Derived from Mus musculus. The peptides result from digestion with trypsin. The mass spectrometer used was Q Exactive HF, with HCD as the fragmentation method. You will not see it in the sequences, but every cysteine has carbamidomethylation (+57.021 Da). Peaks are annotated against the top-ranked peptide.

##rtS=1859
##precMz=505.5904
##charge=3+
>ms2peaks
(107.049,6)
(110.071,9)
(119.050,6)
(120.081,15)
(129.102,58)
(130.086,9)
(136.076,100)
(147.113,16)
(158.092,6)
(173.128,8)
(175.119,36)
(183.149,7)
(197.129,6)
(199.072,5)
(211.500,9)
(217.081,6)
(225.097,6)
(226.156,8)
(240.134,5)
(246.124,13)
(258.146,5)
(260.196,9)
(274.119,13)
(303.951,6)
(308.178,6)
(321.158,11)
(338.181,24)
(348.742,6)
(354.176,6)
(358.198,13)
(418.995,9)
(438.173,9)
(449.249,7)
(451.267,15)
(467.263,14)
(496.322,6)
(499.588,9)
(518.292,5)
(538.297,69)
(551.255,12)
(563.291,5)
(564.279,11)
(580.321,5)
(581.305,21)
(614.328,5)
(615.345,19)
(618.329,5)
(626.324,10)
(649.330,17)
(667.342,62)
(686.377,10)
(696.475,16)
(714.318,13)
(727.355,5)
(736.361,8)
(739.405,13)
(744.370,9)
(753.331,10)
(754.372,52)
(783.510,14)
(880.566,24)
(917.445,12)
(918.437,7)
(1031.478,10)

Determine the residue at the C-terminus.
R, arginine.

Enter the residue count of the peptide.
It has 12 residues.

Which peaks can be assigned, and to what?
175.12  y1 +R
338.18  y2 +Y
451.27  y3 +L
538.30  y4 +S
667.34  y5 +E
754.37  y6 +S
1031.48  y8 +NY
158.09  y1-NH3
321.16  y2-NH3
649.33  y5-H2O
736.36  y6-H2O
225.10  b2-H2O
354.18  b3-NH3
467.26  b4-NH3
580.32  b5-H2O
581.31  b5-NH3
744.37  b6-NH3
499.59  prec-H2O^3
199.07  internal-SE-H2O
217.08  internal-SE
136.08  immonium Y

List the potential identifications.
QNKINYSESLYR
Assignment confidence: very high

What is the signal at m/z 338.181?
For m/z 338.181, the assignment is y2: the last 2 residues (YR), charge 1+.

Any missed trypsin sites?
Count: 1. Location: after K3.